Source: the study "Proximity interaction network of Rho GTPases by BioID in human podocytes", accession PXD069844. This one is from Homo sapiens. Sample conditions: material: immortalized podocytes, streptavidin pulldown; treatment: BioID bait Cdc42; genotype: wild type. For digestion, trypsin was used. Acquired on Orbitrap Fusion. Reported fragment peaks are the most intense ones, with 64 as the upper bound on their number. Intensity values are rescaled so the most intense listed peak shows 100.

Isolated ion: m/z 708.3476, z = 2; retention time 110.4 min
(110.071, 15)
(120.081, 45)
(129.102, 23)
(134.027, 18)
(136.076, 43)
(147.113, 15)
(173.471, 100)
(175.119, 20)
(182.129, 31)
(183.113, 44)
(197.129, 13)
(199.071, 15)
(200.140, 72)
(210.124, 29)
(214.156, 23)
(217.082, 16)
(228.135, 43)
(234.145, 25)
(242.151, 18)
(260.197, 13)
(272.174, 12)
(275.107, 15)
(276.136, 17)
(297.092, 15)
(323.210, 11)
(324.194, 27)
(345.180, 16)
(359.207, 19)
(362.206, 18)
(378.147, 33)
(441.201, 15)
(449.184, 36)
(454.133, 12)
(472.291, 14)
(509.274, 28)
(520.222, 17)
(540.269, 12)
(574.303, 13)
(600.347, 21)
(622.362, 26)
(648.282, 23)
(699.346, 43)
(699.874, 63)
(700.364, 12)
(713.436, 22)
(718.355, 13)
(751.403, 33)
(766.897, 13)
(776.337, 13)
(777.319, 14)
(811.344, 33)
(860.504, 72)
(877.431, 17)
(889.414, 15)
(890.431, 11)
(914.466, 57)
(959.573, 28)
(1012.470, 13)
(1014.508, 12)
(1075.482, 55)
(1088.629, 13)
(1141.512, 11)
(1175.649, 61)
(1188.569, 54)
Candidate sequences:
1. QVLC(+58.01)YELFQSK - 99%
Modifications: carboxymethylation on C4; Chemical formula: C64H98N14O20S; Calculated monoisotopic mass: 1414.6803 Da; Error: +0.3 ppm; Bonds covered: 9 of 10; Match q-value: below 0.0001; Source protein: Serine/threonine-protein kinase MRCK alpha (CDC42BPA, Q5VT25); Species: Homo sapiens
Annotation: 120.081 (imm F), 129.102 (y1-H2O), 136.076 (imm Y), 147.113 (y1), 200.140 (a2), 210.124 (b2-H2O), 228.135 (b2), 234.145 (y2), 275.107 (int(LC(+58.01))), 276.136 (int(FQ)), 323.210 (b3-H2O), 324.194 (b3-NH3), 345.180 (y3-NH3), 362.206 (y3), 454.133 (int(C(+58.01)YE)), 509.274 (y4), 622.362 (y5), 699.346 (precursor-H2O++), 751.403 (y6), 776.337 (b6-H2O), 777.319 (b6-NH3), 889.414 (b7-H2O), 914.466 (y7), 1075.482 (y8), 1188.569 (y9)